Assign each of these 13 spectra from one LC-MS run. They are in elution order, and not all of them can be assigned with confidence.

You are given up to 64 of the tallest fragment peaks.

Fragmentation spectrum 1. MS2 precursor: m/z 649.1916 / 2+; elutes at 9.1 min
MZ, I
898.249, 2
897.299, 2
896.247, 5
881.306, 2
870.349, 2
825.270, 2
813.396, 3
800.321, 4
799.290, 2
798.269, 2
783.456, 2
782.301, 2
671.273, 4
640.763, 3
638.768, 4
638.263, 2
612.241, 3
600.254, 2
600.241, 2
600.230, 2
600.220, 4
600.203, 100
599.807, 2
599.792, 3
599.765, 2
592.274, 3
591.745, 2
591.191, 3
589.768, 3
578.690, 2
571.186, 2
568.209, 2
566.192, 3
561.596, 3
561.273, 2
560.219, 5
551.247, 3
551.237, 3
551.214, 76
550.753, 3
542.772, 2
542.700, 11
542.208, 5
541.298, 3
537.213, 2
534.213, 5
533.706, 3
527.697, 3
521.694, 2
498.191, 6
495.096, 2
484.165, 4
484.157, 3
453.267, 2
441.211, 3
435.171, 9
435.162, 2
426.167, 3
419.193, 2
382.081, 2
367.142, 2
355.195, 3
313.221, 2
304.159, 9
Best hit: S(+79.97)YS(+79.97)EHDDER - uncertain, 60%; alternatively SY(+79.97)S(+79.97)EHDDER - outside chance, 35%
These differ only in where the modification sits.
Species: Homo sapiens
Fragment matches, taking the likeliest candidate: y2+ 304.159; y3+ 419.193; y4+ 534.213; y5+ 671.273; y6+ 800.321; y7++ 484.165; y6-H2O+ 782.301; y7-H3PO4++ 435.171; b7-H3PO4+ 896.247; prec-H3PO4++ 600.203

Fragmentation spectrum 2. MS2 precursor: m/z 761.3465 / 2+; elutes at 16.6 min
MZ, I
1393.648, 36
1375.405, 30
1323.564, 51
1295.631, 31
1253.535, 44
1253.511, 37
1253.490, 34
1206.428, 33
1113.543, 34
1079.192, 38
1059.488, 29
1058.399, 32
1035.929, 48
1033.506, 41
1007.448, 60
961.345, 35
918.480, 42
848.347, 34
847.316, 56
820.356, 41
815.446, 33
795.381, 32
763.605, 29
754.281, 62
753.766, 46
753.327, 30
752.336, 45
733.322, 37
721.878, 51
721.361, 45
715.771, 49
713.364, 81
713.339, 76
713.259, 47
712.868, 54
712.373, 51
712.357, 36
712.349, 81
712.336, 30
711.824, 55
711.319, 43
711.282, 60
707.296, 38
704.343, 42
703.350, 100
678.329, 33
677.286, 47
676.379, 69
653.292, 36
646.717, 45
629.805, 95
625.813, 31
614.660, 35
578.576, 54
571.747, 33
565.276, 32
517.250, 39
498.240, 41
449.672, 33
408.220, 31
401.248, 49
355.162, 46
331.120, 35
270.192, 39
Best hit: LRPPPDNQDAY(+79.97)R - probable, 90%
Species: Homo sapiens
Fragment matches: y7+ 961.345; y8+ 1058.399; b2+ 270.192; b6+ 676.379; b8+ 918.480; b9+ 1033.506; prec-H3PO4++ 712.357; prec-H2O++ 752.336

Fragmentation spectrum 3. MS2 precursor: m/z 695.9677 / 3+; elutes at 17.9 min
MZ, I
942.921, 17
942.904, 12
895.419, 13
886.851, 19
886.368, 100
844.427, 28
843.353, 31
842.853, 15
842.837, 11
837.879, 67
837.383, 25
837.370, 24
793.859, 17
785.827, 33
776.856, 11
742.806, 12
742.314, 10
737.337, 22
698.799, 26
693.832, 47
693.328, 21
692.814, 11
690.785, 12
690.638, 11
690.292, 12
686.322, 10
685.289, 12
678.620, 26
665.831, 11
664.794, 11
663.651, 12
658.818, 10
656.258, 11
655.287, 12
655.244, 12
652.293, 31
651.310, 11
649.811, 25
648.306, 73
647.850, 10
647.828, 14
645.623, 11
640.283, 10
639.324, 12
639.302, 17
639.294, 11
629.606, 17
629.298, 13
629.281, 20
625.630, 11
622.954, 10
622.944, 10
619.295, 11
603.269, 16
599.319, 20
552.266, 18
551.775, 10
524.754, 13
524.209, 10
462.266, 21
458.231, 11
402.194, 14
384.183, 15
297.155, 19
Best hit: NSLSNSSGAS(+79.97)ADAGSTHISSR - favoured, 80%; alternatively NSLSNSS(+79.97)GASADAGSTHISSR - outside chance, 15%
These differ only in where the modification sits.
Species: Homo sapiens
Fragment matches, taking the likeliest candidate: y4+ 462.266; y5+ 599.319; y8+ 844.427; y9++ 458.231; y14++ 698.799; y15++ 742.314; y16++ 785.827; y17++ 842.853; y18++ 886.368; y19++ 942.904; b4+ 402.194; b6+ 603.269; b7+ 690.292; y14-H3PO4++ 649.811; y15-H3PO4++ 693.328; y17-H3PO4++ 793.859; y18-H3PO4++ 837.383; b3-H2O+ 297.155; b4-H2O+ 384.183

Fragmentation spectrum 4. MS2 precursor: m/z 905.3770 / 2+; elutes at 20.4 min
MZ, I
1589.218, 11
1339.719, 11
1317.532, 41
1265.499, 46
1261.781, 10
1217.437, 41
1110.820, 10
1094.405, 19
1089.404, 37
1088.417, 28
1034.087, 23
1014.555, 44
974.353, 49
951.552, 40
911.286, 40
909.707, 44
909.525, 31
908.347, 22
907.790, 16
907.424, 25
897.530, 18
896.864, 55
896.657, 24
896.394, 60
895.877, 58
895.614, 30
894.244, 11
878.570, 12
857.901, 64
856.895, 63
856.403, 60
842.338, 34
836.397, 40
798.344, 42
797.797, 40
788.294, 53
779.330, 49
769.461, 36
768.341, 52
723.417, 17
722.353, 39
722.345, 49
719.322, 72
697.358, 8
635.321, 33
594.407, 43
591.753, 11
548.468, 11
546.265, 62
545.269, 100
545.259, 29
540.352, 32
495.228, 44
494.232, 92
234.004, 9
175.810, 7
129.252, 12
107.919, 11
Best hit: DHLQVENDAY(+79.97)PGTDR - probable, 95%
Species: Homo sapiens
Fragment matches: y5+ 545.269; y6+ 788.294; y8+ 974.353; y9+ 1088.417; y10+ 1217.437; y13++ 779.330; b4+ 494.232; b6+ 722.345; b7+ 836.397; b10+ 1265.499; prec-H3PO4++ 856.403; prec-NH3++ 896.864

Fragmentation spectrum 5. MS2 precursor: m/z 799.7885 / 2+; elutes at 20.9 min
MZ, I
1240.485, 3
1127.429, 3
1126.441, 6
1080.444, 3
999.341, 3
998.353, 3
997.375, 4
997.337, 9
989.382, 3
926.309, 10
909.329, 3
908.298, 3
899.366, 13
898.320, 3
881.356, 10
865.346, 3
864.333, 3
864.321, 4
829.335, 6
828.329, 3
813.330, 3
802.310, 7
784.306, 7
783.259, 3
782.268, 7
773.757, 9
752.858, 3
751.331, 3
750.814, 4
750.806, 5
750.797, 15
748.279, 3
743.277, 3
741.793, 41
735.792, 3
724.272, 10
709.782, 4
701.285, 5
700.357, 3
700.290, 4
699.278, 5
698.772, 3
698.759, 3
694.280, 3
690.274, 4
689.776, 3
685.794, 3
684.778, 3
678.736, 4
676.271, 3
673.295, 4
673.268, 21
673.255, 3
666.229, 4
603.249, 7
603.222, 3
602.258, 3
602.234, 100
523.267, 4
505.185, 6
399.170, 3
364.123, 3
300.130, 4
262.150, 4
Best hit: NQGGS(+79.97)SWEAPY(+79.97)SR - uncertain, 55%; alternatively NQGGSS(+79.97)WEAPY(+79.97)SR - uncertain, 45%
These differ only in where the modification sits.
Species: Homo sapiens
Fragment matches, taking the likeliest candidate: y2+ 262.150; y3+ 505.185; y4+ 602.234; y5+ 673.268; y6+ 802.310; y11++ 678.736; b3+ 300.130; b8+ 926.309; b9+ 997.337; y6-H2O+ 784.306; b7-H3PO4+ 699.278; b8-H3PO4+ 828.329; b8-H2O+ 908.298; b9-H3PO4+ 899.366; prec-H3PO4++ 750.797

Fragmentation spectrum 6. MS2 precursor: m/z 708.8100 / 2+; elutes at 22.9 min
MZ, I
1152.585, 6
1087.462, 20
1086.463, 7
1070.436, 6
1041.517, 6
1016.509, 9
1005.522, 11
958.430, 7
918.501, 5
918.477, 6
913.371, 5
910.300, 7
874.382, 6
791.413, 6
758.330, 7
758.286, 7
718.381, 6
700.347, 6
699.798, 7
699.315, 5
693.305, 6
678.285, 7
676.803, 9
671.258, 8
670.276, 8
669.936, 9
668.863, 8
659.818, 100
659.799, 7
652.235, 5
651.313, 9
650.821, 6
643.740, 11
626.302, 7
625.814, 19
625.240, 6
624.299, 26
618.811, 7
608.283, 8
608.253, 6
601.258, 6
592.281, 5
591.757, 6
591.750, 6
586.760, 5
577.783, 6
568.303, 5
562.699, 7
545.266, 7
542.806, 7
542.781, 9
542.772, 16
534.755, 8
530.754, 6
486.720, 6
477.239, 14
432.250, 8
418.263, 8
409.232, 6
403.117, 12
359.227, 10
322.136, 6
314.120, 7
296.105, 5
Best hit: S(+79.97)PM(+15.99)SSLQISNEK - probable, 90%
Species: Homo sapiens
Fragment matches: y4+ 477.239; y6+ 718.381; y8+ 918.477; y9+ 1005.522; b3-H3PO4+ 314.120; b6-H3PO4+ 601.258; prec-H3PO4++ 659.818; prec-H2O++ 699.798

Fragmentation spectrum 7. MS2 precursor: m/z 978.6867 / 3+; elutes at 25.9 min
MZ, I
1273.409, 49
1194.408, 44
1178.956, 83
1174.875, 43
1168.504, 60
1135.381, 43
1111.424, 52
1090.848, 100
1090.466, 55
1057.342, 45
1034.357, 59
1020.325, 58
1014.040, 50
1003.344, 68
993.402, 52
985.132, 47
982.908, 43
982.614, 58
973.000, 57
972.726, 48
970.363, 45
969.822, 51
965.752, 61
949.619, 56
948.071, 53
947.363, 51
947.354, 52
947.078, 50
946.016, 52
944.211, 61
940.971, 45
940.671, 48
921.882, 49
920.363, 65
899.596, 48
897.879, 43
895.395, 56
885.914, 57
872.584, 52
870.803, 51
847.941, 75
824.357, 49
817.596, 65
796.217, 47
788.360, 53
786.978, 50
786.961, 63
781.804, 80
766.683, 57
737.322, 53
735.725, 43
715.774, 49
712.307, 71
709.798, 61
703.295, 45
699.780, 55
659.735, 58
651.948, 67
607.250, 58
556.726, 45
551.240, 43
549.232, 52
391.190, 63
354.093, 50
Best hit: RY(+79.97)EPY(+79.97)GMYSDDDANSDASSVC(+57.02)SER - outside chance, 35%; alternatively RYEPY(+79.97)GMY(+79.97)SDDDANSDASSVC(+57.02)SER - outside chance, 25%; alternatively RY(+79.97)EPYGMY(+79.97)SDDDANSDASSVC(+57.02)SER - outside chance, 15%; alternatively other - outside chance, 25%
These differ only in where the modification sits.
Fragment matches, taking the likeliest candidate: y3+ 391.190; y6+ 737.322; y7+ 824.357; y8+ 895.395; y10++ 549.232; b16++ 1020.325; y9-NH3+ 993.402; b18-NH3++ 1090.848; prec-H3PO4+++ 946.016; prec-NH3+++ 973.000

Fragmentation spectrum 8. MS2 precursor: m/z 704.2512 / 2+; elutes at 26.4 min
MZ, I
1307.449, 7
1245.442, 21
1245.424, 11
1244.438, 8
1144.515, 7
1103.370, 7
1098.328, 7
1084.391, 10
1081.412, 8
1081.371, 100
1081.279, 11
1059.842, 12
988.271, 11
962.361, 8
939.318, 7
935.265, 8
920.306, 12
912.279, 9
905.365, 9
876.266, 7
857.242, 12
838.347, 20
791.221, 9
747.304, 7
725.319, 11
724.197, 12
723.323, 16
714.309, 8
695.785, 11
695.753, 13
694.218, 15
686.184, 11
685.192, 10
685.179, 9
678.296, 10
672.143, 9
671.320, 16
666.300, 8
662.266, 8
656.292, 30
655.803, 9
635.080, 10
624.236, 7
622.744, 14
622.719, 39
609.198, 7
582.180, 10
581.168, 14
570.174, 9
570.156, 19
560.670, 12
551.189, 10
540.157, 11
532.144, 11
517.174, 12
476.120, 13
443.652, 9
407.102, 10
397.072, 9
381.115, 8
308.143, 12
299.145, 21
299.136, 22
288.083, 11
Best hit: YYY(+79.97)DGDMIC(+57.02)K - secure, 98%
Species: Homo sapiens
Fragment matches: y5+ 666.300; y6+ 723.323; y7+ 838.347; y8+ 1081.371; y9+ 1244.438; y9++ 622.719; b3+ 570.156; b4+ 685.192; b6+ 857.242; b7+ 988.271; b5-H2O+ 724.197; a2+ 299.136; prec-NH3++ 695.753; int DGD 288.083

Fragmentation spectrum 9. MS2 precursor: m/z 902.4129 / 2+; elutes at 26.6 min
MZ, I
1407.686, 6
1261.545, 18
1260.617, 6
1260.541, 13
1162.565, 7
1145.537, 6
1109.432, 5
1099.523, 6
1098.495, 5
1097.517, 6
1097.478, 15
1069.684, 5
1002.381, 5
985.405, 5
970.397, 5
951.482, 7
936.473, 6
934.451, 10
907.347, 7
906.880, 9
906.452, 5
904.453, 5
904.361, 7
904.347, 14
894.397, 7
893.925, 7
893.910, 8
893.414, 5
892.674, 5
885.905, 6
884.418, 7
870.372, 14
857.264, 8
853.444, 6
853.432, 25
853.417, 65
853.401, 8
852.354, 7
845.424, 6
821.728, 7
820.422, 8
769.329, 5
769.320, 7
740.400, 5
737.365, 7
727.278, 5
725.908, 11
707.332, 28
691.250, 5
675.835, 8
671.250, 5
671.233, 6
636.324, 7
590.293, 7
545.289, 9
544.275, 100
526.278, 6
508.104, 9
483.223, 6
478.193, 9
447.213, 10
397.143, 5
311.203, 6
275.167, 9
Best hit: KTS(+79.97)ASDVTNIYPGDAGK - uncertain, 40%; alternatively KTSAS(+79.97)DVTNIYPGDAGK - uncertain, 40%; alternatively KT(+79.97)SASDVTNIYPGDAGK - outside chance, 15%
These differ only in where the modification sits.
Species: Homo sapiens
Fragment matches, taking the likeliest candidate: y3+ 275.167; y5+ 447.213; y6+ 544.275; y7+ 707.332; y8+ 820.422; y9+ 934.451; y14+ 1407.686; b3+ 397.143; b7+ 769.320; b8+ 870.372; b10+ 1097.478; b11+ 1260.541; b8-H2O+ 852.354; b11-H3PO4+ 1162.565; prec-H3PO4++ 853.417; prec-H2O++ 893.414; prec-NH3++ 893.910; b11+ 13C 1261.545

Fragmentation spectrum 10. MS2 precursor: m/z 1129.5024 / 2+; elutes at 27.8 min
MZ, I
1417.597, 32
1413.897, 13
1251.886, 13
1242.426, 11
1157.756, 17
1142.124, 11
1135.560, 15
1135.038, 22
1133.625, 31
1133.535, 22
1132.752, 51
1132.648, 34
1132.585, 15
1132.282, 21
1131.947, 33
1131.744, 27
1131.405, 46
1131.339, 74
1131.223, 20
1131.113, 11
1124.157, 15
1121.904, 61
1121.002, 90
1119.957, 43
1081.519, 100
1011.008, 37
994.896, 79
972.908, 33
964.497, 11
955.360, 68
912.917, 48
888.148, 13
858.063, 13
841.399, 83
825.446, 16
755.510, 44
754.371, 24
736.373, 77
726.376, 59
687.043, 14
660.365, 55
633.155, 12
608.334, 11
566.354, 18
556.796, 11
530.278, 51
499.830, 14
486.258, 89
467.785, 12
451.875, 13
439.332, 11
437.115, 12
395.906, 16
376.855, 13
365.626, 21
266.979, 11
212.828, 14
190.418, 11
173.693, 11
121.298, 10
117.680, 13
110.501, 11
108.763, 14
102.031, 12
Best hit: DTTVISHSPNTSY(+79.97)DTALEAR - uncertain, 55%; alternatively DTTVISHSPNTS(+79.97)YDTALEAR - outside chance, 5%; alternatively other - uncertain, 40%
These differ only in where the modification sits.
Fragment matches, taking the likeliest candidate: y6+ 660.365; y12+ 1417.597; b5+ 530.278; b7+ 754.371; b8+ 841.399; a7+ 726.376

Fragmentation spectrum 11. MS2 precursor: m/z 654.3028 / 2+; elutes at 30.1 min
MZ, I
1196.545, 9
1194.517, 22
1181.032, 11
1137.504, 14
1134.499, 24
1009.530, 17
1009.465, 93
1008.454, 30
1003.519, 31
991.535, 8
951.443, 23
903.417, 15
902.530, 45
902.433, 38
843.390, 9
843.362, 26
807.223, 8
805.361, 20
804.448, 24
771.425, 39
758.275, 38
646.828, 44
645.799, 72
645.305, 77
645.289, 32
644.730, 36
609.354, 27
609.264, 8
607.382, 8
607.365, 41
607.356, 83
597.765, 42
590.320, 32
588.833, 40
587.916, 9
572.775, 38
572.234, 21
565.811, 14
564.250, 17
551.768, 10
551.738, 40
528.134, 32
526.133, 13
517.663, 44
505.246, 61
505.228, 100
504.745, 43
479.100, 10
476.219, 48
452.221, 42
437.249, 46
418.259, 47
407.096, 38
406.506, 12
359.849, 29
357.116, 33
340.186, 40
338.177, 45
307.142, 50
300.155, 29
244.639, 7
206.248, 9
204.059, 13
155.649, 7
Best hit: IGEGTY(+79.97)GIVYR - secure, 99%
Species: Homo sapiens
Fragment matches: y2+ 338.177; y3+ 437.249; y5+ 607.356; y7+ 951.443; y7++ 476.219; y8+ 1008.454; y9+ 1137.504; y10+ 1194.517; y10++ 597.765; b3+ 300.155; b7+ 758.275; prec-H2O++ 645.305; prec-NH3++ 645.799

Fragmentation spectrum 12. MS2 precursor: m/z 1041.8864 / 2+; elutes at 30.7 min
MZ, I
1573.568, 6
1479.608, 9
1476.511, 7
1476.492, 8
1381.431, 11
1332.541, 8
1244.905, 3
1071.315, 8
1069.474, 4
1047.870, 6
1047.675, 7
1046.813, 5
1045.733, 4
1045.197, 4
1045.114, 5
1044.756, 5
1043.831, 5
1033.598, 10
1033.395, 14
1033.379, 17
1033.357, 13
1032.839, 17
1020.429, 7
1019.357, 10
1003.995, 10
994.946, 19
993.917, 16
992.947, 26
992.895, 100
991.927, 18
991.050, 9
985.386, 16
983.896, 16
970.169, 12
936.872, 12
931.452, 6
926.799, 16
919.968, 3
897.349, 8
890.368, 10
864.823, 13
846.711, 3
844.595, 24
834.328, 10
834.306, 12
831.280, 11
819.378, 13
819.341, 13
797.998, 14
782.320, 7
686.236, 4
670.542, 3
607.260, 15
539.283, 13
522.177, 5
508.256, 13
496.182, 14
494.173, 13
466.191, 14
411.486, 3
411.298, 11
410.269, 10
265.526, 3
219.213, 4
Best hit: IY(+79.97)HLPDAES(+79.97)DEDEDFK - probable, 90%
Species: Homo sapiens
Fragment matches: y6+ 782.320; y7+ 897.349; y12+ 1476.511; b3+ 494.173; b4+ 607.260; b6+ 819.341; b7+ 890.368; b11-H3PO4+ 1332.541; a3+ 466.191; prec-H3PO4++ 992.895; prec-NH3++ 1033.379

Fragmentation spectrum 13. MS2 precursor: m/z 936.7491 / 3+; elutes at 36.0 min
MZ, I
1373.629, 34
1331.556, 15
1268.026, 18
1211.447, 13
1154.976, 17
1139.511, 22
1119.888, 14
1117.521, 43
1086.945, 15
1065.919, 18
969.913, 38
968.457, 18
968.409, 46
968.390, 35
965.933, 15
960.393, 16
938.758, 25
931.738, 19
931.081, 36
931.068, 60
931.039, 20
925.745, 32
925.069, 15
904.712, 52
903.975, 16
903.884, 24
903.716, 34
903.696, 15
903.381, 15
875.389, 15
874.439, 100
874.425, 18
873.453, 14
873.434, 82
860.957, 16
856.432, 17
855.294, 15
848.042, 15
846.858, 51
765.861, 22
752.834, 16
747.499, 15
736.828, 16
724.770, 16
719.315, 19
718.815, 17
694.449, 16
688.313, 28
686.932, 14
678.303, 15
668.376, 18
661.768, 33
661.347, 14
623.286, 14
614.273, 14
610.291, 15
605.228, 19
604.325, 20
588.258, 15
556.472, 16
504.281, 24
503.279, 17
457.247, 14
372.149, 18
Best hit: SYIDRDSEY(+79.97)LLQENEPDGTLDQK - probable, 90%; alternatively SY(+79.97)IDRDSEYLLQENEPDGTLDQK - outside chance, 5%
These differ only in where the modification sits.
Species: Homo sapiens
Fragment matches, taking the likeliest candidate: y4+ 503.279; y5+ 604.325; y6+ 661.347; y8+ 873.434; y11++ 623.286; y12+ 1373.629; b9++ 605.228; b10++ 661.768; b13++ 846.858; b14++ 903.884; b15++ 968.409; b22++ 1331.556; y11-H2O++ 614.273; y12-H2O++ 678.303; b17-NH3++ 1065.919; prec-NH3+++ 931.068; int QEN 372.149

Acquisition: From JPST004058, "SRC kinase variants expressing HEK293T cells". The sample material stems from Homo sapiens. Recorded for this sample: strain: HEK293T; material: cell lysate; extract: TiO2 phosphopeptide enrichment. Proteins were digested with trypsin.